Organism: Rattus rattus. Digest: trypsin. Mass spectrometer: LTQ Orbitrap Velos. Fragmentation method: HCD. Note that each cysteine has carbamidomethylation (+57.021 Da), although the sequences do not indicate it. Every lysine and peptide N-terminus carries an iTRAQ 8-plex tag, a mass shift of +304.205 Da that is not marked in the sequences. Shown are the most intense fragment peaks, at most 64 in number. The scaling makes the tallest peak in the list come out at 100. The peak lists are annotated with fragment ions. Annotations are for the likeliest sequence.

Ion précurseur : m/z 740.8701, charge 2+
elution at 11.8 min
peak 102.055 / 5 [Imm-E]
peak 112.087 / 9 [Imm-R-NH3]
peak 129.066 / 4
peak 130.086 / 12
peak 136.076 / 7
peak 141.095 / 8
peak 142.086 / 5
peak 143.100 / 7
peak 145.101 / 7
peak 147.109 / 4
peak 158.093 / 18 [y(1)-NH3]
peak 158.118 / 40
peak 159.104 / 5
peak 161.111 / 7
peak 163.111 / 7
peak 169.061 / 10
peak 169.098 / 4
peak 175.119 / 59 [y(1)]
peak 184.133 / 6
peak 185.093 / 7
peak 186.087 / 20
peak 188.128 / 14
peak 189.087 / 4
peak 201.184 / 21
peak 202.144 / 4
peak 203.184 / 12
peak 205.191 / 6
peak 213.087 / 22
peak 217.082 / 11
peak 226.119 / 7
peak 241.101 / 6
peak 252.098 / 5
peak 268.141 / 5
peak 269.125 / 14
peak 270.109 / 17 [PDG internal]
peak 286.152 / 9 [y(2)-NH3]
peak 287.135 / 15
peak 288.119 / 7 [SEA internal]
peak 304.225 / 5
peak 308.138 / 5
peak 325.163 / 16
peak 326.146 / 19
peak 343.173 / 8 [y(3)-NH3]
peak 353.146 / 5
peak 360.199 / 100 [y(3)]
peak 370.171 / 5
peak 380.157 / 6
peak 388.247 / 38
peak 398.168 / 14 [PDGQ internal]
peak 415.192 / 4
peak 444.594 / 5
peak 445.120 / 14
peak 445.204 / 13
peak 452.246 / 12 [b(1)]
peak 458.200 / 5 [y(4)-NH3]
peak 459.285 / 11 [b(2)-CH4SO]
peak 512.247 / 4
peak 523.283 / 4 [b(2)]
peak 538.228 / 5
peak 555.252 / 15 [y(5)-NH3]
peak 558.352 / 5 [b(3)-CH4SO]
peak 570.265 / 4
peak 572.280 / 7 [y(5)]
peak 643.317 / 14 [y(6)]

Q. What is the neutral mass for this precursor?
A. The calculation (m/z − 1.00728) × 2 returns 1479.726 Da.

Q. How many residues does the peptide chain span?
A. Its length is 11 residues.

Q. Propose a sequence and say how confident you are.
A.
1. M(ox)AVSEAPDGQR (99%)

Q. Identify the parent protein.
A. Oxysterol-binding protein (Osbpl7, A0ABK0L2K0, Rattus norvegicus), residues 335 to 345.

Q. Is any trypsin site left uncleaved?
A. It has none.

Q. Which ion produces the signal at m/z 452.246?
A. Ion: b(1). m/z: 452.246. Corresponds to the first residue (M), charge 1+.